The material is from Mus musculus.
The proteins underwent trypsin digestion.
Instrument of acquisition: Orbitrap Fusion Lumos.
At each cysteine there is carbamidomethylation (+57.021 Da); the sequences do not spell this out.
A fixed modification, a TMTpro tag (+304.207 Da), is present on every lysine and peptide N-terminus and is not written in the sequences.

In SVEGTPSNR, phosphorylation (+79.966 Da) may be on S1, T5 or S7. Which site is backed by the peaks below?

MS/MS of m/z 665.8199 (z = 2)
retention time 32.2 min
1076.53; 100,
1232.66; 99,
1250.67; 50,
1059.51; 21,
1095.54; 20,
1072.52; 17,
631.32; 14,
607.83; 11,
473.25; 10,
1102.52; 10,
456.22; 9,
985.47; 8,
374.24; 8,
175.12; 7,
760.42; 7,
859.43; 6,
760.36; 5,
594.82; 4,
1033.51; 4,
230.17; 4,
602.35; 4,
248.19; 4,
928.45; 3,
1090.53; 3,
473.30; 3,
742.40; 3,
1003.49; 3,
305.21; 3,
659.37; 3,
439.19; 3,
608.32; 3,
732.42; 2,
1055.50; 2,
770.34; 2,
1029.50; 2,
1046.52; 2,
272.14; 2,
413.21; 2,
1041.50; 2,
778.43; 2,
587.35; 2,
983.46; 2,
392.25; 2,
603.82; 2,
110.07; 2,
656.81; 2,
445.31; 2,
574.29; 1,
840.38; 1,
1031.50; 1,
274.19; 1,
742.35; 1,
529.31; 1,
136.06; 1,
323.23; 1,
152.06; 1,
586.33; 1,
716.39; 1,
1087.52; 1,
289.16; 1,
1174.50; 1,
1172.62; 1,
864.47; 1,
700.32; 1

The modification is located at S1, i.e. S[+79.9663]VEGTPSNR. S1 fits y(6) at 631.32, y(7) at 760.36 and y(8) at 859.43; the alternative, T5, fails to. A modification at S1 accounts for y(4) at 473.25, y(6) at 631.32 and y(8) at 859.43, whereas one at S7 does not.

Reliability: firm, 99%
Labelled peaks: y(1) 175.12, y(2)-NH3 272.14, y(2) 289.16, whole tag 305.21, y(4)-NH3 456.22, y(4) 473.25, b(2)-H3PO4 473.30, y(5) 574.29, b(3)-H3PO4 602.35, y(6) 631.32, parent-H2O 2+ 656.81, b(4)-H3PO4 659.37, b(3) 700.32, y(7)-H2O 742.35, y(7) 760.36, b(5)-H3PO4 760.42, b(5)-H2O 840.38, y(8) 859.43